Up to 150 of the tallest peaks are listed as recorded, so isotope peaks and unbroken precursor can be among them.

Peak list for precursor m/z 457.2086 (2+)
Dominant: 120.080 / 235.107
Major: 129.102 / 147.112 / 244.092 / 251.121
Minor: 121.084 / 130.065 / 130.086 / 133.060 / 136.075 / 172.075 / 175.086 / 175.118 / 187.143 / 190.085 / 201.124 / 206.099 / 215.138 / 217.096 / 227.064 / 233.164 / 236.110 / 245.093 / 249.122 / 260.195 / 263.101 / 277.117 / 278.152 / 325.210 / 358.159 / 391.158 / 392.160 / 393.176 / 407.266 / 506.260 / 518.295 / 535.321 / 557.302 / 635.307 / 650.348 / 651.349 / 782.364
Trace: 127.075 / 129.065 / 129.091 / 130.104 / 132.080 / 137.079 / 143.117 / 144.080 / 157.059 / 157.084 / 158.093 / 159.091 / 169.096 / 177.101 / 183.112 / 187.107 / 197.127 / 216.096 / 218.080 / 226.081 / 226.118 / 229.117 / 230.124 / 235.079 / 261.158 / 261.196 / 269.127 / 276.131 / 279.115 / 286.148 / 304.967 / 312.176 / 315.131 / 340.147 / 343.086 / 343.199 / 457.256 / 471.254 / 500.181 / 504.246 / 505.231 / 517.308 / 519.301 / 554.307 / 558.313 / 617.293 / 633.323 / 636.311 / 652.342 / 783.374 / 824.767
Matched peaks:
ion	m/z
y1	147.112
y2	278.152
y3	393.176
y4	506.260
y5	635.307
y6	782.364
b2	279.115
y1-H2O	129.102
y1-NH3	130.086
y5-H2O	617.293
a2	251.121
internal ELD-H2O	340.147
internal ELD	358.159
internal FELD	505.231
imm(F)	120.080
imm(F) M+1	121.084
y1-H2O M+1	130.104
y5 M+1	636.311
y6 M+1	783.374
Peptide candidates:
  MFELDMK: 99%
Modifications: none
Monoisotopic mass: 912.4085 Da
Bond coverage: 6 of 6
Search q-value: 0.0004
Species: Mus musculus
Neutral mass: 912.403 Da
Stretches of unproven order: none

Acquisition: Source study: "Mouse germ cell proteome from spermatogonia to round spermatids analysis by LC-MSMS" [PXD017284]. Derived from Mus musculus. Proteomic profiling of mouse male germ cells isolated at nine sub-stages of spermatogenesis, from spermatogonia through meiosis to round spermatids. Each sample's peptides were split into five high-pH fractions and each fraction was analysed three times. Sample details: material: male germ cells; fraction: fraction 1. Proteolytic enzyme: trypsin. Acquired on Q Exactive HF with HCD.